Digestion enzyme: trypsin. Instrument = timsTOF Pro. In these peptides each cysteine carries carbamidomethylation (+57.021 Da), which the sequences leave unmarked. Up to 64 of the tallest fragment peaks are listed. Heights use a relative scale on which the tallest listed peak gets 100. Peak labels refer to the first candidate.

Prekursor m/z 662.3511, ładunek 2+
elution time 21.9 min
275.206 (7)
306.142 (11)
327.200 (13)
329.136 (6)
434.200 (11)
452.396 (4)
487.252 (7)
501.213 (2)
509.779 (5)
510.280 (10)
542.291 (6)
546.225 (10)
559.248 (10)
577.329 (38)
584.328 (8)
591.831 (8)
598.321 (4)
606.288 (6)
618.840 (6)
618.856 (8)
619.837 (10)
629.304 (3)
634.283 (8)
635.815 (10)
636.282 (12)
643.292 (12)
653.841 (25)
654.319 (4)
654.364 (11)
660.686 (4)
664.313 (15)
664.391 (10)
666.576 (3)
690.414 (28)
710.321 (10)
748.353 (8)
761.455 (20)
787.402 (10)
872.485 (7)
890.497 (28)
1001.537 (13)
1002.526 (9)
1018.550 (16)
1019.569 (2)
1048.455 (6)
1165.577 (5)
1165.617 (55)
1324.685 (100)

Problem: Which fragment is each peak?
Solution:
| m/z | ion |
|---|---|
| 1165.617 | y10 |
| 577.329 | y5 |
| 890.497 | y8 |
| 690.414 | y6 |
| 653.841 | precursor-NH3++ |
| 761.455 | y7 |
| 1018.550 | y9 |
| 1001.537 | y9-NH3 |
| 434.200 | b4 |
| 306.142 | b3 |
| 546.225 | b5-NH3 |
| 634.283 | b6 |
| 275.206 | y2 |
| 872.485 | y8-H2O |
| 618.840 | y11++ |
| 606.288 | a6 |
| 509.779 | y9++ |

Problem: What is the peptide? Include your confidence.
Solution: SAFQEAITSNKK, very high

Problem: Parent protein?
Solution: Helicase HerA central domain-containing protein (Fjoh_3687, A5FDM3), residues 248 to 259.